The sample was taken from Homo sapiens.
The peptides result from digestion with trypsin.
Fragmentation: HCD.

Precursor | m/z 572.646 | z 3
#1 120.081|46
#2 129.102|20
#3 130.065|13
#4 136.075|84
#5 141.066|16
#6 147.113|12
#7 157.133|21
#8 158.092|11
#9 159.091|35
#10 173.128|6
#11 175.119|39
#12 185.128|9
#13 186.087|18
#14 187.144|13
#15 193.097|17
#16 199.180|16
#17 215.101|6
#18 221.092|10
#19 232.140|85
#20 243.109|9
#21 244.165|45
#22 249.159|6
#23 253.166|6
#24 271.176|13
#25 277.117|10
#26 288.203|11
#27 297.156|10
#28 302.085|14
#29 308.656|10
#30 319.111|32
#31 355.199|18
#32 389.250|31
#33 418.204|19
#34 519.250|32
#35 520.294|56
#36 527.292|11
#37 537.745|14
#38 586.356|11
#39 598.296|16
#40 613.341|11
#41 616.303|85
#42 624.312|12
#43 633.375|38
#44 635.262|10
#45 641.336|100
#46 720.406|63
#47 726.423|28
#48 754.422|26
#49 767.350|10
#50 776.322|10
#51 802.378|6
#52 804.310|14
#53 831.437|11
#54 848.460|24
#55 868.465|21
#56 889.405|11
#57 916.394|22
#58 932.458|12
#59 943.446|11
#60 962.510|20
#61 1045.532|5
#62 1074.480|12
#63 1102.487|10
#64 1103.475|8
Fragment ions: {"y1 +R": 175.119, "y2 +L": 288.203, "y3 +T": 389.250, "y4 +M": 520.294, "y5 +L": 633.375, "y6 +S": 720.406, "y7 +Q": 848.460, "y8 +N": 962.510, "b5": 527.292, "b6 +N": 641.336, "b7 +I": 754.422, "b8 +N": 868.465, "y1-NH3": 158.092, "y2-NH3": 271.176, "y7-NH3": 831.437, "b2-NH3": 253.166, "b6-NH3": 624.312, "a6": 613.341, "a7": 726.423, "internal-AGN": 243.109}
Rank 1: LREAGNINQSLMTLR (confident)
Mods: none
Chemical formula: C71H126N24O23S
Protein: Kinesin-like protein KIF23 (KIF23, Q02241)
Location: 354-368
Taxon: Homo sapiens
Precursor neutral mass: 1714.916 Da
Order not fixed by the main ion series: L1-G5